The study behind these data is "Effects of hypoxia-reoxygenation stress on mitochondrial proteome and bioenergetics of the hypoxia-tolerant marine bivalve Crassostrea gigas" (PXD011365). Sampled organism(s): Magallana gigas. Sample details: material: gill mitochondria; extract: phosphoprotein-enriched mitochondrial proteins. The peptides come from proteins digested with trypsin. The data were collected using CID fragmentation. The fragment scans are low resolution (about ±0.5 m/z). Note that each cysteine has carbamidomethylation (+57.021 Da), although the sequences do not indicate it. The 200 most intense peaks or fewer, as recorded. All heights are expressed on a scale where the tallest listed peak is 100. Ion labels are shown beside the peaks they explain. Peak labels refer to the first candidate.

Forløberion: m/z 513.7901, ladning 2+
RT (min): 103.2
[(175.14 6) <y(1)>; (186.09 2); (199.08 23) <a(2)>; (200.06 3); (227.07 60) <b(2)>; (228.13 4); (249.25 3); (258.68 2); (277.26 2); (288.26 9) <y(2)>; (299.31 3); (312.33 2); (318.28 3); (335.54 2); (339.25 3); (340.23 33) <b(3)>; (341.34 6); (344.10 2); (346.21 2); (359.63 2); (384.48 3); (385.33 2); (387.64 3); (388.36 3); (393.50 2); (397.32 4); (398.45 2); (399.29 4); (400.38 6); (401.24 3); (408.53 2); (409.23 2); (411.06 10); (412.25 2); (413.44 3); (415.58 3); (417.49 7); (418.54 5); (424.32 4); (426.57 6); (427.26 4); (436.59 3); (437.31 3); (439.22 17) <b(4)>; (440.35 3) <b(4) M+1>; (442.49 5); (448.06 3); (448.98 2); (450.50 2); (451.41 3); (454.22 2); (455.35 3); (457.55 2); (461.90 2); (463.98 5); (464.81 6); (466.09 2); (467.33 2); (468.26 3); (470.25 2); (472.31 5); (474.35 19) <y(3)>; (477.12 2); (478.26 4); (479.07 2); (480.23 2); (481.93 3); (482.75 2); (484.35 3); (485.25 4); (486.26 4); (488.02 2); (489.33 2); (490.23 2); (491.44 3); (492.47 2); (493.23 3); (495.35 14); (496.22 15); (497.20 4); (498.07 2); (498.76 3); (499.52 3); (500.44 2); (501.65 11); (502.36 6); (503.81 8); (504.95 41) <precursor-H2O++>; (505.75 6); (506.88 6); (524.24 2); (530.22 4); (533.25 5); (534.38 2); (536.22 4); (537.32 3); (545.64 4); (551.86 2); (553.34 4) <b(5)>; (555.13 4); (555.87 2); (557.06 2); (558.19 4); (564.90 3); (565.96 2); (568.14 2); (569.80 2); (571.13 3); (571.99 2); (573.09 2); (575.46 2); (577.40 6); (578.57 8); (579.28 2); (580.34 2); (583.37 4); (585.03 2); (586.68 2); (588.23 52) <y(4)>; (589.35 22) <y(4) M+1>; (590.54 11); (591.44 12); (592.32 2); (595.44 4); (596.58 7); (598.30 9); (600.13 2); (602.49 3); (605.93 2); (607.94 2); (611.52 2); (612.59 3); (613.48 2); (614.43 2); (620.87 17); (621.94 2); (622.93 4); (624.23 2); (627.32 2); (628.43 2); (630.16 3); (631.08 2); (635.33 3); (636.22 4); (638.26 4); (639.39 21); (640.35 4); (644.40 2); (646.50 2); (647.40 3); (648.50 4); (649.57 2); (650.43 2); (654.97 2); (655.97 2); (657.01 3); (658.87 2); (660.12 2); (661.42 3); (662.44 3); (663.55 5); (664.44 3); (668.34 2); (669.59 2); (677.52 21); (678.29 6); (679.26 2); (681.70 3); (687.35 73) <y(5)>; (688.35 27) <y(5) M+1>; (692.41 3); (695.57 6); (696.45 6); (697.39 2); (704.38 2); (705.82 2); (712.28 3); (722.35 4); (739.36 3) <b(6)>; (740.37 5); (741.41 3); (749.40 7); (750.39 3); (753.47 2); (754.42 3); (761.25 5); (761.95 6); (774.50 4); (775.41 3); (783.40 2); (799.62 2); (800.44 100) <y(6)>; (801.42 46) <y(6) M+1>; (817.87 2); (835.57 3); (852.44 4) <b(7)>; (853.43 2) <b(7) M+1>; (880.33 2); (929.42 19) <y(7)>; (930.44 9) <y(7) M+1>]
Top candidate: PEIVNWLR, 99%
Modifications: none | Monoisotopic mass: 1025.5658 Da | Order not fixed by the main ion series: none